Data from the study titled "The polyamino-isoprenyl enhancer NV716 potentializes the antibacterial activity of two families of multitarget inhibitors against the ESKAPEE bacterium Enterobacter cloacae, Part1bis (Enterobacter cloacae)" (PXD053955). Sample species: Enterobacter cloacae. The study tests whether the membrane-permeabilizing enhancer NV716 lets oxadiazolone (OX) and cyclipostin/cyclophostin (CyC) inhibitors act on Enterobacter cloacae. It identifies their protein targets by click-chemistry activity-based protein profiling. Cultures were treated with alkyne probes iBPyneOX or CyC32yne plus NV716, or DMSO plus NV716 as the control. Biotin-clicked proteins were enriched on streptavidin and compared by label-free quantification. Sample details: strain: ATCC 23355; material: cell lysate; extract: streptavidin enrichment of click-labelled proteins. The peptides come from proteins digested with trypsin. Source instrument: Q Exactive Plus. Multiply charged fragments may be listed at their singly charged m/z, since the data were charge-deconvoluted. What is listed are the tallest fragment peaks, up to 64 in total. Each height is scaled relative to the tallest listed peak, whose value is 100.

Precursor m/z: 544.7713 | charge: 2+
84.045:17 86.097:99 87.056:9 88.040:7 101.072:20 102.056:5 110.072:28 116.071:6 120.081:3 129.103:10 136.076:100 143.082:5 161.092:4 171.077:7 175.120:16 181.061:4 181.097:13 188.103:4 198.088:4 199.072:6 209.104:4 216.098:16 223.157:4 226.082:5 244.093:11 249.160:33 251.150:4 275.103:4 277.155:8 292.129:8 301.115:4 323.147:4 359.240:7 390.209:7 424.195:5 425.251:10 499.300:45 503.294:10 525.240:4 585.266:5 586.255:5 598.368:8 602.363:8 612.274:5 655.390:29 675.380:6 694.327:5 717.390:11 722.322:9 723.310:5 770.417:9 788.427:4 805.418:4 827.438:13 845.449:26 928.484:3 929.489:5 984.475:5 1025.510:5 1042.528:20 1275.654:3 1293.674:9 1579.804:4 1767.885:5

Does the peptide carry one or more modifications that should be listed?
No modifications to list.

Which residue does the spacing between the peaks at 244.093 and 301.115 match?
The gap amounts to 57.022; the matching residue is glycine (G) at residue mass 57.021.

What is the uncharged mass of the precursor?
1087.528 Da, found by subtracting 1.00728 from the m/z and multiplying the difference by 2.

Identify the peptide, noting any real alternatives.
{"NEGADVLTGGR": "99%"}

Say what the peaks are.
84.045 (imm(E-H2O)), 86.097 (imm(L/I)), 87.056 (a(1)), 88.040 (imm(D)), 102.056 (imm(E)), 175.120 (y(1)), 216.098 (a(2)), 226.082 (b(2)-H2O), 244.093 (b(2)), 301.115 (b(3)), 390.209 (y(4)), 503.294 (y(5)), 602.363 (y(6)), 717.390 (y(7)), 770.417 (y(8)-H2O), 788.427 (y(8)), 827.438 (y(9)-H2O), 845.449 (y(9))

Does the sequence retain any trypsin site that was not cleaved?
None were missed.

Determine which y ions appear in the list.
y1, y4, y5, y6, y7, y8 and y9.

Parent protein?
Aldehyde dehydrogenase AldB (aldB, A0A7H8UER0), residues 367 to 377.

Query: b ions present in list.
b2 and b3.